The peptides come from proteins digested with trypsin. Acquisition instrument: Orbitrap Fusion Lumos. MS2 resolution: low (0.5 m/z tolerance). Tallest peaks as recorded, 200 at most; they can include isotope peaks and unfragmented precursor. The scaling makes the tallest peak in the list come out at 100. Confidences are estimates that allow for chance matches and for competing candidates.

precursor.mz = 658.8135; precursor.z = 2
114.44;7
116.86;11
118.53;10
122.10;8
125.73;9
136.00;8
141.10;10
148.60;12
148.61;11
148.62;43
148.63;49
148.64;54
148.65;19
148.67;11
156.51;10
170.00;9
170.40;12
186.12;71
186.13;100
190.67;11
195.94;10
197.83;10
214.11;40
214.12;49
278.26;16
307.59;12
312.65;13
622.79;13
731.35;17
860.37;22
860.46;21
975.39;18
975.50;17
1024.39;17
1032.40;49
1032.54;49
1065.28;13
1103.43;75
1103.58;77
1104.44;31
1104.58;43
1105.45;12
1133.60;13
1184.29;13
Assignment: NVAGDEGSNGQLR
How sure: 0.90
Lower-ranked matches: none
Modified residues: none | Chemical formula: C51H85N19O22 | Intensity explained: 32% | Bonds covered: 5 of 12
What each peak is: 186.13 is a2, 214.12 is b2, 731.35 is y7, 860.37 is y8, 975.39 is y9, 1032.40 is y10, 1103.58 is y11, 1104.44 is y11 isotope